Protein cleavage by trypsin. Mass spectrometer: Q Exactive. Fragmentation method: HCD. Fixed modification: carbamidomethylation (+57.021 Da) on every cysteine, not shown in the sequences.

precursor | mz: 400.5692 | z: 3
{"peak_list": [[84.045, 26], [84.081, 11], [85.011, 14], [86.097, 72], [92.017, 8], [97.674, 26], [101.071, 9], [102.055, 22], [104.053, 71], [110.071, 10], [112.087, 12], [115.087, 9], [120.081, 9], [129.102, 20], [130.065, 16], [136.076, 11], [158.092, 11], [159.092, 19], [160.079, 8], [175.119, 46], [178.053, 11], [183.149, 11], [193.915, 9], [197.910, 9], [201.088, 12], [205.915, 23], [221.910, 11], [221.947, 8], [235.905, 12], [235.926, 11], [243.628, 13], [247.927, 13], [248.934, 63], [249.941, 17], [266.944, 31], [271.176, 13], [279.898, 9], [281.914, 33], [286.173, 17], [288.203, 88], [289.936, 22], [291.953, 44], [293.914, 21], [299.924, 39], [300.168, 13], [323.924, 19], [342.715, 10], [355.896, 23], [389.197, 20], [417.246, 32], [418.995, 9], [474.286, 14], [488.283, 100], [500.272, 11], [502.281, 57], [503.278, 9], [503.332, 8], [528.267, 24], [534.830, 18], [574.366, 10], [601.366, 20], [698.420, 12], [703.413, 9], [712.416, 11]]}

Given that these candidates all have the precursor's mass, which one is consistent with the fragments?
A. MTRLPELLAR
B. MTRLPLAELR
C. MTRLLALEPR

B: MTRLPLAELR. A count of matched b and y ions gives 7 for A, 11 for B and 5 for C.

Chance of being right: 99%
Marked peaks: 175.119 = y1, 288.203 = y2, 417.246 = y3, 488.283 = y4, 601.366 = y5, 698.420 = y6, 534.830 = y9++, 389.197 = b3, 502.281 = b4, 300.168 = b5++, 712.416 = b6, 158.092 = y1-NH3, 271.176 = y2-NH3, 474.286 = a4, 201.088 = AE internal, 84.045 = immonium E-H2O, 86.097 = immonium L/I, 102.055 = immonium E, 104.053 = immonium M, 112.087 = immonium R-NH3
Likely co-fragmented peptide: NRAWLQEEASKLR, 4+, precursor 400.97. Ions: 503.332 = y4, 528.267 = b4, 574.366 = y5, 703.413 = y6